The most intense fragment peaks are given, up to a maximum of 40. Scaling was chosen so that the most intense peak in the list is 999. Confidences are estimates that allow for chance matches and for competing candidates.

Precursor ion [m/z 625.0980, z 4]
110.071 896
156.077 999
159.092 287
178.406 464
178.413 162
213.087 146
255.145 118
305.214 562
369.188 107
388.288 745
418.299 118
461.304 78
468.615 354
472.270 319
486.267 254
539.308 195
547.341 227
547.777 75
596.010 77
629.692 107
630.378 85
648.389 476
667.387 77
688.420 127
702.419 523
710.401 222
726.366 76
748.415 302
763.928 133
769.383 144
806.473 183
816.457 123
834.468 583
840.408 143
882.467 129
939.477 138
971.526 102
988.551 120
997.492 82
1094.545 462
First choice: [TMTpro]-IETWHK[TMTpro]PDLGTLENVH
P(correct): 99%
Other contenders: nothing close
Modifications: a TMTpro tag on the N-terminus and a TMTpro tag on K6; Elemental formula: C101[13C]14H179N25[15N]4O32; Calculated monoisotopic mass: 2496.3622 Da; Error: +0.3 ppm; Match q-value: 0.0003; Observed mass: 2496.363 Da
Assignments:
110.071 896 imm H
156.077 999 y1
159.092 287 imm W
178.406 464 ?
178.413 162 ?
213.087 146 internal-PD
255.145 118 y2
305.214 562 cleaved tag
369.188 107 y3
388.288 745 ?
418.299 118 b1
461.304 78 ?
468.615 354 b6^3
472.270 319 ?
486.267 254 b5^2
539.308 195 b8^3
547.341 227 b2
547.777 75 y10^2
596.010 77 b10^3
629.692 107 b11^3
630.378 85 b3-18
648.389 476 b3
667.387 77 b12^3
688.420 127 ?
702.419 523 b6^2
710.401 222 b13^3
726.366 76 ?
748.415 302 b14^3
763.928 133 y11^2
769.383 144 y7
806.473 183 a4
816.457 123 b4-18
834.468 583 b4
840.408 143 ?
882.467 129 y8
939.477 138 ?
971.526 102 b5
988.551 120 ?
997.492 82 y9
1094.545 462 y10

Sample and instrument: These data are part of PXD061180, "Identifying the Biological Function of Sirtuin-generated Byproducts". Sample species: Homo sapiens. The digest was prepared with trypsin. Spectra from Orbitrap Fusion Lumos, fragmentation method HCD.